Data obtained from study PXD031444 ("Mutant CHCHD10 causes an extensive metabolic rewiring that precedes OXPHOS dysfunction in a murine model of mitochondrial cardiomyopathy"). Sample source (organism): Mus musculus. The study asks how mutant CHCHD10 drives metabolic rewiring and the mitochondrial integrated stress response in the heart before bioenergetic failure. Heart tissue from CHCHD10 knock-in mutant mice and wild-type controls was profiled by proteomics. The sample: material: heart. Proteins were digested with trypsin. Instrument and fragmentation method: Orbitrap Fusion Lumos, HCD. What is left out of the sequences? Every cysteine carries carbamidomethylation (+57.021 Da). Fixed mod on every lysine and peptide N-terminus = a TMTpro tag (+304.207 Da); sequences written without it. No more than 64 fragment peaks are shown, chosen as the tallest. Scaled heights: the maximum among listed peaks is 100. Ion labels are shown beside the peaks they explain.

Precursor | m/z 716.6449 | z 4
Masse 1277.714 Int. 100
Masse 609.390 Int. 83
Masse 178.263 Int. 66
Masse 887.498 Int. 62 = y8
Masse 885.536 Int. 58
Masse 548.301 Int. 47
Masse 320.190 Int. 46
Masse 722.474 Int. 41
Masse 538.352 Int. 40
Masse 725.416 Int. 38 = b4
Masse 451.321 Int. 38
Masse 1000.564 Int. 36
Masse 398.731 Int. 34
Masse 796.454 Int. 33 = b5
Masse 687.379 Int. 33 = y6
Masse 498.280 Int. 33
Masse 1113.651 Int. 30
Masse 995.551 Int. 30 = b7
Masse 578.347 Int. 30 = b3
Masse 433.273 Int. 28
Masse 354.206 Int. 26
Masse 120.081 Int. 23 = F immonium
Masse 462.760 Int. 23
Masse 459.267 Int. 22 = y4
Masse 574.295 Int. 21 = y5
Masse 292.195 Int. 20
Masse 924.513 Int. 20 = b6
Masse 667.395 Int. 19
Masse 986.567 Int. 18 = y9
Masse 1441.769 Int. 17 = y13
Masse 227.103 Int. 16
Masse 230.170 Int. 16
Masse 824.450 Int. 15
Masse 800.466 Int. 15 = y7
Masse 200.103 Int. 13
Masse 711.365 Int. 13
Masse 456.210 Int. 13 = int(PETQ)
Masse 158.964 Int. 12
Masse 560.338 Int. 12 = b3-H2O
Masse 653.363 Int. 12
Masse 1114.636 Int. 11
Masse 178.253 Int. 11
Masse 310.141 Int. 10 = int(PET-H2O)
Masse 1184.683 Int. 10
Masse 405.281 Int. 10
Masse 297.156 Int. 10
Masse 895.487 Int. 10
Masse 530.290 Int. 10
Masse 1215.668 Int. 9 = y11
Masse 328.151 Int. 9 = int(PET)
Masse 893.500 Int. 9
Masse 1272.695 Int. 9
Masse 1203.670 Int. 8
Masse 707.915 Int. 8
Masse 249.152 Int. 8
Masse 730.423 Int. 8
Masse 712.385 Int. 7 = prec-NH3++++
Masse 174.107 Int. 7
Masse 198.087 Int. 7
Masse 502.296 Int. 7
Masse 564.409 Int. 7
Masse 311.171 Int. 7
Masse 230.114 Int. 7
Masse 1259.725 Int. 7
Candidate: TATFAQALQSVPETQVSILDNGLR
Reliability: very high
Other candidates: none
Modifications: only the fixed ones
Formula: C119[13C]7H208N32[15N]2O41
Monoisotopic mass: 2862.5412 Da
Explained intensity: 29%
Backbone bonds with an ion: 13 of 23
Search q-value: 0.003
Source protein: Cytochrome b-c1 complex subunit 1, mitochondrial (Uqcrc1, Q9CZ13)
Protein's organism: Mus musculus